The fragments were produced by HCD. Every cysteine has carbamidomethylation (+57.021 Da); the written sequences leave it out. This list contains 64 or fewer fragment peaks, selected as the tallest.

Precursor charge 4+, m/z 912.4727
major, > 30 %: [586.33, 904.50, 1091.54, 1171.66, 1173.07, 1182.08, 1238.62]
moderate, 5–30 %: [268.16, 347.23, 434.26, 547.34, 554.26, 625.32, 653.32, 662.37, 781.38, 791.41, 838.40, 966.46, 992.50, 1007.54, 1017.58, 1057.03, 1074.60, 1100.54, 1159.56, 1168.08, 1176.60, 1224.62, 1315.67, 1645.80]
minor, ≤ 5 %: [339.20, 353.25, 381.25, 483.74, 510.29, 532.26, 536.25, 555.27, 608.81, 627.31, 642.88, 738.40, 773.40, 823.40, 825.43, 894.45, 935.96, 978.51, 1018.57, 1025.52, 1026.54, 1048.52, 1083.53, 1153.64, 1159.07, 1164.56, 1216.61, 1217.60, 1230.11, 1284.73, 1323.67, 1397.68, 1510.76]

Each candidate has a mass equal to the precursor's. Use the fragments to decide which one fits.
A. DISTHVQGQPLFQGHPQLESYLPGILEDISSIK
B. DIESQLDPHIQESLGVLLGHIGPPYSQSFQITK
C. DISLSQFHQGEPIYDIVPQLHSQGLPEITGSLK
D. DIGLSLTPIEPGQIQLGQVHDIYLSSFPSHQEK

Which one? A, DISTHVQGQPLFQGHPQLESYLPGILEDISSIK. b and y ions that find a matching peak: 29 for A, 2 for B, 1 for C and 1 for D.

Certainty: 99%
Matched peaks: 268.16 is LPG internal | 339.20 is QPL internal | 347.23 is y_3 | 381.25 is LPGI internal | 434.26 is y_4 | 483.74 is b_9(2+) | 510.29 is PGILE internal | 532.26 is b_10(2+) | 536.25 is b_5-H2O | 547.34 is y_5 | 554.26 is b_5 | 586.33 is y_11(2+) | 625.32 is PGILED internal | 642.88 is y_12(2+) | 653.32 is b_6 | 662.37 is y_6 | 773.40 is y_7-H2O | 781.38 is b_7 | 791.41 is y_7 | 823.40 is b_15(2+) | 838.40 is b_8 | 904.50 is y_8 | 935.96 is b_17(2+) | 966.46 is b_9 | 992.50 is b_18(2+) | 1017.58 is y_9 | 1048.52 is b_19-NH3(2+) | 1057.03 is b_19(2+) | 1074.60 is y_10 | 1091.54 is b_20-H2O(2+) | 1100.54 is b_20(2+) | 1153.64 is y_11-H2O | 1171.66 is y_11 | 1173.07 is b_21-H2O(2+) | 1176.60 is b_11 | 1182.08 is b_21(2+) | 1230.11 is b_22-NH3(2+) | 1238.62 is b_22(2+) | 1284.73 is y_12 | 1323.67 is b_12 | 1645.80 is b_15